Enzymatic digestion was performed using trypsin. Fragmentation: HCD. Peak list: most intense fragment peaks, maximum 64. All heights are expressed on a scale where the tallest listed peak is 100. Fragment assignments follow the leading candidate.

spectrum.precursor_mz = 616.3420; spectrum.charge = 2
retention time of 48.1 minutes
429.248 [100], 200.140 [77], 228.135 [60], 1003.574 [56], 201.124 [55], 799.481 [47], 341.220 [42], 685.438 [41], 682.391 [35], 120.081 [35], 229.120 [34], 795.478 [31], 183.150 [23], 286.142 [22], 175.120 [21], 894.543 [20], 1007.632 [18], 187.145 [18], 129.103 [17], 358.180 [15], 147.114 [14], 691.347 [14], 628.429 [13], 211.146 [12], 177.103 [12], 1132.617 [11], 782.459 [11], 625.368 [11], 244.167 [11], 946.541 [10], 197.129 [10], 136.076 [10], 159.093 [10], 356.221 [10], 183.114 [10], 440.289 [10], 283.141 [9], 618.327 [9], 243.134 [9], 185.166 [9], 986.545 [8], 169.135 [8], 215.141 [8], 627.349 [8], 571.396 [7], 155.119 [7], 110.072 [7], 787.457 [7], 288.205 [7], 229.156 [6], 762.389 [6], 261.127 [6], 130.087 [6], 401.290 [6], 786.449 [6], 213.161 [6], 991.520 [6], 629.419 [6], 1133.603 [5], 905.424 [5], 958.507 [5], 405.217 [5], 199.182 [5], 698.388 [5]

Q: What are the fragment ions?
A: y1 (175.120); y2 (288.205); y3 (401.290); y5 (571.396); y7 (685.438); y8 (799.481); y10 (1003.574); y11 (1132.617); b2 (229.120); b3 (286.142); y8-NH3 (782.459); y10-NH3 (986.545); a2 (201.124); GGL internal (228.135); GGLL internal (341.220); imm. F (120.081)

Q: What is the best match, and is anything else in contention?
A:
1) VEGFNGGGLLIR (99%)

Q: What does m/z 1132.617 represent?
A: The peak at m/z 1132.617 belongs to y11, i.e. the last 11 residues (EGFNGGGLLIR), charge 1+.

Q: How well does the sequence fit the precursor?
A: Using the theoretical m/z of 616.3433, one obtains an error of -2.1 ppm.